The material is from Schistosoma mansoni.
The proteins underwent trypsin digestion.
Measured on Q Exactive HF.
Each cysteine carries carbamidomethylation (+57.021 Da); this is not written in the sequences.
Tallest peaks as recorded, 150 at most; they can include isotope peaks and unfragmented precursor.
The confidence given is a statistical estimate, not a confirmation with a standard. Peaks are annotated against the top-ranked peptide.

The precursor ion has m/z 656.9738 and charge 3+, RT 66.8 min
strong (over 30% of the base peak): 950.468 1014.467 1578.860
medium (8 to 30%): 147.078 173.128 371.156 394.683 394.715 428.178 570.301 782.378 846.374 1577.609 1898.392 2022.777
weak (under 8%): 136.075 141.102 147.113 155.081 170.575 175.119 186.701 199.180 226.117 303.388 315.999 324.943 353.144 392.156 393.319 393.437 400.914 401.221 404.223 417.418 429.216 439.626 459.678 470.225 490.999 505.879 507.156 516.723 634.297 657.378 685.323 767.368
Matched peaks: 175.119 [y1], 634.297 [y6], 846.374 [y8], 1014.467 [y10], 429.216 [b4], 570.301 [y6-CH4SO], 685.323 [y7-CH4SO], 782.378 [y8-CH4SO], 950.468 [y10-CH4SO]
Best candidate: (-17.03)-QGFLGPGTDVPAPDM(+15.99)GTGPR - 90%
Chemical formula: C85H129N23O29S; Monoisotopic mass: 1967.9047 Da; Precursor mass error: -2.6 ppm; Share of listed intensity explained: 32%; Bonds covered: 5 of 19; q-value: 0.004; From protein: Glutamate dehydrogenase (G4LYZ1); Organism: Schistosoma mansoni; Stretches of unproven order: Q1-L4, G5-V10, P11-A12, P13-D14, M15-P19